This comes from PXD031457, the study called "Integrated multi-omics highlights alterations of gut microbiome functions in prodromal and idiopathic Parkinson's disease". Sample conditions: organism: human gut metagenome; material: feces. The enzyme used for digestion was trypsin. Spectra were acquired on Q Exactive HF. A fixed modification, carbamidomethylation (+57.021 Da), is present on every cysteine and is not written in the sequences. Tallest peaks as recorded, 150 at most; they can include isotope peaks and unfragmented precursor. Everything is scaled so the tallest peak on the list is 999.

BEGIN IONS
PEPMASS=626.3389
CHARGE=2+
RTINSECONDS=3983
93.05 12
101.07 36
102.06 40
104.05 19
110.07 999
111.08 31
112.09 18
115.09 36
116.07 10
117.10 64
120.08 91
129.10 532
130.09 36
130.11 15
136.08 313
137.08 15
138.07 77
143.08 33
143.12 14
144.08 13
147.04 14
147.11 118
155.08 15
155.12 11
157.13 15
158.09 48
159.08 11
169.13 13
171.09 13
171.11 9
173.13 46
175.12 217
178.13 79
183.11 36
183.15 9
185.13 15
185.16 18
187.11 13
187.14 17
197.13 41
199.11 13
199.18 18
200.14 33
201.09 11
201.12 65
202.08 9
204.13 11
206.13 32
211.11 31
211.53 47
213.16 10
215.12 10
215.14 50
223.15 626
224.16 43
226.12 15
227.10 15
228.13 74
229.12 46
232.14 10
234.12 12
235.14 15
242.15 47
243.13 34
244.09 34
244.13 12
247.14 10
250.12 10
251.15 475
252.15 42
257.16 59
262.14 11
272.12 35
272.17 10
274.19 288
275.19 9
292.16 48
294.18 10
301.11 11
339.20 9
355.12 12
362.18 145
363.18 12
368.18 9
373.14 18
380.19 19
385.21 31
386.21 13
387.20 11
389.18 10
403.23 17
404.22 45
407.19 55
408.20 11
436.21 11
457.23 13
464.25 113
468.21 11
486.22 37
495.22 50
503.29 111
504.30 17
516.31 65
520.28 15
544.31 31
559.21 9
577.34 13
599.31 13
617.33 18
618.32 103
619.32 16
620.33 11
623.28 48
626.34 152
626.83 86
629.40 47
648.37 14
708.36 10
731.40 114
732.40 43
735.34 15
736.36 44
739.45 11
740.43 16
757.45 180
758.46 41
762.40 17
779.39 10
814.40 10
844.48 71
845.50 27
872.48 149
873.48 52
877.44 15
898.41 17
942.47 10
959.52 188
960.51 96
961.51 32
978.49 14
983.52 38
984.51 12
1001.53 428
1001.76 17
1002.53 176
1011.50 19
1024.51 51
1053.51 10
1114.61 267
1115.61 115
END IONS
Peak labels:
ion	m/z
y1+	175.12
y2+	274.19
y3+	403.23
y4+	516.31
y5+	629.40
y6+	757.45
y7+	872.48
y8+	1001.53
y9+	1114.61
b2+	251.15
b3+	380.19
b4+	495.22
b5+	623.28
b6+	736.36
b8+	978.49
y1-NH3+	158.09
y2-NH3+	257.16
y6-H2O+	739.45
y6-NH3+	740.43
y8-H2O+	983.52
y8-NH3+	984.51
b3-H2O+	362.18
a2+	223.15
a6+	708.36
prec-H2O++	617.33
prec++	626.34
EV-CO internal	201.12
EV-H2O internal	211.11
LE-CO internal	215.14
EV internal	229.12
QI internal	242.15
LE internal	243.13
DQ internal	244.09
EDQ-H2O internal	355.12
EDQ internal	373.14
LEDQ internal	486.22
imm. Q	101.07
imm. E	102.06
imm. H	110.07
imm. R-NH3	112.09
imm. H iso1	111.08
a2+ iso1	224.16
b2+ iso1	252.15
y2+ iso1	275.19
b3-H2O+ iso1	363.18
prec++ iso1	626.83
y6+ iso1	758.46
y7+ iso1	873.48
y8+ iso1	1002.53
y9+ iso1	1115.61
Sequences that fit:
- HLEDQILEVR, 99%
PTMs: none
Elemental formula: C54H90N16O18
Matched intensity: 60%
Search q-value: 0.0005
Precursor neutral mass: 1250.663 Da